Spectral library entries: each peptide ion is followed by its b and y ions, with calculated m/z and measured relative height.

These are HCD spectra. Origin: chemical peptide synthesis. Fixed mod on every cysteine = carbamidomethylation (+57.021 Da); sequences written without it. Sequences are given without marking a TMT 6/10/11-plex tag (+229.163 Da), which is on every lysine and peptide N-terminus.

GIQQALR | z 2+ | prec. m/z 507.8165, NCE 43
175.119 100 y1
244.153 1 y4++
287.192 28 b1
288.203 9 y2
359.240 7 y3
400.276 60 b2
487.299 8 y4
528.334 66 b3
615.357 9 y5
656.393 50 b4
727.430 25 b5
728.441 15 y6

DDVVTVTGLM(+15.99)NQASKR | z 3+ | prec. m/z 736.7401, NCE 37
175.119 43 y1
266.692 4 y2++
345.197 29 b1
345.727 4 y4++
409.756 4 y5++
460.224 100 b2
466.777 18 y6++
559.292 54 b3
619.409 7 y3
658.361 57 b4
690.446 11 y4
759.409 46 b5
818.505 4 y5
825.464 4 y13++
858.477 21 b6
932.547 18 y6
959.525 18 b7
1016.546 29 b8
1017.551 18 b15++
1129.630 11 b9

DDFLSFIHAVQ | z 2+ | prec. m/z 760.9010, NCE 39
147.076 30 y1
246.145 8 y2
317.182 1 y3
345.197 12 b1
454.241 13 y4
460.224 55 b2
588.806 4 y10++
602.814 27 b8++
607.292 42 b3
638.332 10 b9++
687.866 1 b10++
720.377 41 b4
807.409 90 b5
954.477 100 b6
1067.561 71 b7

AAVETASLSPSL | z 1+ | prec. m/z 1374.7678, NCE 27
301.207 2 b1
316.187 3 y3
372.244 4 b2
403.219 1 y4
471.313 9 b3
600.355 13 b4
701.403 11 b5
772.440 26 b6
859.472 31 b7
972.556 42 b8
1059.588 100 b9
1243.673 5 b11

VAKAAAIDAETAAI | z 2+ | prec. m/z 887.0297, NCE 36
132.102 2 y1
203.139 5 y2
329.239 6 b1
400.276 3 b2
542.368 21 b7++
599.882 100 b8++
635.400 38 b9++
699.922 83 b10++
750.445 54 b11++
757.534 3 b3
785.964 24 b12++
821.482 11 b13++
828.571 3 b4
899.608 4 b5
970.645 5 b6
1083.729 3 b7
1198.756 4 b8
1269.793 2 b9
1398.836 2 b10

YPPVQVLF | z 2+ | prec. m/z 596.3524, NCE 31
166.086 6 y1
279.170 13 y2
393.234 16 b1
490.286 11 b2
686.407 76 b4
814.466 100 b5
913.534 37 b6
1026.619 1 b7

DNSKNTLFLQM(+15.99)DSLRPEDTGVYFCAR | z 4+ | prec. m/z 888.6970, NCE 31
175.119 18 y1
345.197 9 b1
452.269 9 b4++
509.290 18 b5++
559.814 27 b6++
616.356 45 b7++
689.890 36 b8++
746.432 36 b9++
746.737 18 b15+++
810.461 18 b10++
822.102 9 b17+++
835.901 100 y14++
860.444 55 b18+++
941.493 36 b12++
946.157 18 b21+++
973.456 64 y8
1000.511 9 b22+++
1087.504 18 y18++
1088.483 18 y9
1161.038 18 y19++
1314.578 27 y11

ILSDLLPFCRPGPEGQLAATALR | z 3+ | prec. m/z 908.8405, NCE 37
175.119 70 y1
288.203 5 y2
343.254 80 b1
359.240 6 y3
456.338 36 b2
460.288 6 y4
531.325 5 y5
543.370 12 b3
592.325 1 y12++
602.362 9 y6
640.852 17 y13++
658.397 100 b4
715.446 7 y7
718.902 5 y14++
722.913 30 b10++
771.481 69 b5
798.917 4 y15++
799.950 5 b12++
843.505 4 y8
848.476 1 b13++
872.452 3 y16++
884.565 76 b6
900.526 31 y9
912.998 19 b14++
920.978 40 y17++
941.508 3 b15++
977.520 14 y18++
981.618 1 b7
1005.538 18 b16++
1029.569 2 y10
1034.062 72 y19++
1062.080 9 b17++
1091.576 10 y20++
1097.598 10 b18++
1126.621 9 y11
1128.687 4 b8
1133.117 6 b19++
1135.092 28 y21++
1183.643 15 y12
1191.634 42 y22++
1219.159 7 b21++
1275.701 9 b22++
1280.696 51 y13
1288.717 2 b9

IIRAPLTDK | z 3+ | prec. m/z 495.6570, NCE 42
306.723 68 b3++
342.242 7 b4++
343.254 63 b1
376.276 100 y1
390.768 5 b5++
401.747 4 y5++
447.310 4 b6++
456.338 31 b2
491.303 40 y2
497.834 6 b7++
515.316 3 y7++
555.348 35 b8++
571.858 9 y8++
592.350 67 y3
612.439 5 b3
683.477 1 b4
705.434 18 y4
802.487 20 y5
873.524 8 y6
893.613 1 b6
1109.688 3 b8